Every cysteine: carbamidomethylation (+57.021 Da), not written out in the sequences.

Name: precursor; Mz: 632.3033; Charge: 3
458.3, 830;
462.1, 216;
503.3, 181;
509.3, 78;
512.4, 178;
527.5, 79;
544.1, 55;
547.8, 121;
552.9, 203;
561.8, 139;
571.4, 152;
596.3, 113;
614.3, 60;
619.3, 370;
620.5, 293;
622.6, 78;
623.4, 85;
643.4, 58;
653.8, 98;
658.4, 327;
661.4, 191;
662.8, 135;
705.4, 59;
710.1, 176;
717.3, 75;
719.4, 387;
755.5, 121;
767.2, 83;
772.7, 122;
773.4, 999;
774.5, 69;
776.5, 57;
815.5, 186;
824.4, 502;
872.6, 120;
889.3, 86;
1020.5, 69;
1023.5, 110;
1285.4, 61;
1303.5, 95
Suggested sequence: SCDVK[+6.0201]PNDTVDSLYNR[+6.0201] (prob. 0.99)
Mods: a heavy SILAC label on K5 and a heavy SILAC label on R16; Monoisotopic mass: 1893.8929 Da; Error: -2.6 ppm; Matched intensity: 75%; Bond coverage: 9 of 15; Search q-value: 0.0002; Protein: Mitochondrial 10-formyltetrahydrofolate dehydrogenase (Aldh1l2, Q8K009); Residues: 173-188; Neutral mass: 1893.888 Da
Fragment ions: 458.3 y3+ | 462.1 b4+ | 503.3 b9-H2O++ | 512.4 b9++ | 552.9 b10-H2O++ | 561.8 b10++ | 571.4 y4+ | 596.3 b5+ | 619.3 b11++ | 653.8 b12-H2O++ | 658.4 y5+ | 662.8 b12++ | 717.3 y12++ | 719.4 b13++ | 755.5 y6-H2O+ | 767.2 y13++ | 773.4 y6+ | 774.5 y6+ iso1 | 815.5 y14-H2O++ | 824.4 y14++ | 872.6 y7+ | 1023.5 b9+

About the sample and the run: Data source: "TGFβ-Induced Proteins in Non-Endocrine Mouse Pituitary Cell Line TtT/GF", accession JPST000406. The material is from Mus musculus. Sample conditions: strain: TtT/GF; material: cultured cells; silac mix: vehicle (light) and TGFβ (heavy); fraction: fraction 3. The enzyme used for digestion was trypsin. The mass spectrometer was LTQ Orbitrap. Fragment tolerance: 0.5 m/z.